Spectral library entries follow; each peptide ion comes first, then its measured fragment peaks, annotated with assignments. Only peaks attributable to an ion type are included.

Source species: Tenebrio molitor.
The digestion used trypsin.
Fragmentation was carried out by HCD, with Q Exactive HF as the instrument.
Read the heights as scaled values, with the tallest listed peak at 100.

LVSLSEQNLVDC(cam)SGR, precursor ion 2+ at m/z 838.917
173.13 [34] <int SL-CO>;
175.12 [28] <y1+>;
185.16 [87] <a2+>;
201.12 [24] <int SL>;
213.16 [56] <b2+>;
228.13 [93] <int NL>;
232.14 [22] <y2+>;
282.18 [50] <b3-H2O+>;
300.19 [43] <b3+>;
319.17 [17] <y3+>;
395.26 [12] <b4-H2O+>;
479.20 [62] <y4+>;
594.23 [72] <y5+>;
693.30 [66] <y6+>;
806.39 [42] <y7+>;
920.43 [53] <y8+>;
1031.45 [24] <y9-NH3+>;
1048.49 [45] <y9+>;
1177.53 [47] <y10+>;
1247.52 [14] <y11-NH3+>;
1264.56 [100] <y11+>;
1377.63 [17] <y12+>;
1464.68 [46] <y13+>
Probability: 0.99

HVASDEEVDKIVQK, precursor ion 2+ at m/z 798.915
110.07 [42] <imm H>;
129.10 [12] <y1-H2O+>;
147.11 [6] <y1+>;
209.14 [100] <a2+>;
228.13 [10] <int VQ>;
237.13 [88] <b2+>;
244.13 [3] <int DK>;
257.16 [9] <y2-H2O+>;
258.14 [15] <y2-NH3+>;
275.17 [12] <y2+>;
290.16 [20] <b3-H2O+>;
308.17 [7] <b3+>;
374.24 [19] <y3+>;
487.32 [7] <y4+>;
510.23 [9] <b5+>;
603.29 [3] <b11-H2O++>;
612.30 [6] <b11++>;
615.42 [13] <y5+>;
639.27 [4] <b6+>;
661.83 [3] <b12++>;
680.85 [3] <y12++>;
768.31 [9] <b7+>;
789.91 [7] <parent-H2O++>;
867.38 [12] <b8+>;
958.55 [3] <y8+>;
982.41 [16] <b9+>;
1110.50 [9] <b10+>;
1202.62 [4] <y10+>;
1205.58 [8] <b11-H2O+>;
1289.66 [10] <y11+>;
1322.66 [9] <b12+>;
1342.68 [5] <y12-H2O+>;
1360.70 [54] <y12+>;
1459.77 [6] <y13+>
Probability: 0.99

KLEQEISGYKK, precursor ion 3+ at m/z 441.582
129.10 [100] <y1-H2O+>;
130.09 [12] <y1-NH3+>;
136.08 [31] <imm Y>;
147.11 [21] <y1+>;
242.19 [6] <b2+>;
275.21 [15] <y2+>;
291.67 [12] <y5++>;
353.22 [6] <b3-H2O+>;
371.23 [7] <b3+>;
387.15 [5] <int EQE>;
438.27 [5] <y3+>;
482.26 [15] <b4-NH3+>;
495.29 [19] <y4+>;
499.29 [10] <b4+>;
582.33 [75] <y5+>;
610.32 [9] <b5-H2O+>;
611.31 [21] <b5-NH3+>;
628.33 [34] <b5+>;
695.41 [9] <y6+>
Probability: 0.99

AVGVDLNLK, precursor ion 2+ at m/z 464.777
129.10 [32] <y1-H2O+>;
130.09 [10] <y1-NH3+>;
143.12 [100] <a2+>;
147.11 [16] <y1+>;
171.11 [15] <b2+>;
200.14 [3] <a3+>;
228.13 [9] <b3+>;
260.20 [8] <y2+>;
272.12 [6] <int GVD>;
343.16 [4] <int DLN>;
357.21 [5] <y3-NH3+>;
374.24 [5] <y3+>;
385.21 [2] <int GVDL>;
487.32 [5] <y4+>;
758.45 [36] <y7+>
Probability: 0.98

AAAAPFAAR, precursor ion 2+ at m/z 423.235
115.09 [40] <a2+>;
120.08 [18] <imm F>;
141.10 [8] <int AP-CO>;
143.08 [62] <b2+>;
158.09 [5] <y1-NH3+>;
169.10 [23] <int AP>;
175.12 [28] <y1+>;
186.12 [5] <a3+>;
214.12 [65] <b3+>;
217.13 [7] <int PF-CO>;
240.13 [6] <int AAP>;
245.13 [6] <int PF>;
257.16 [9] <a4+>;
281.16 [32] <y5++>;
285.16 [6] <b4+>;
316.17 [9] <int APF>;
317.19 [6] <y3+>;
464.26 [15] <y4+>;
544.29 [8] <y5-NH3+>;
561.32 [100] <y5+>;
632.35 [20] <y6+>;
703.39 [36] <y7+>;
774.42 [4] <y8+>
Probability: 0.99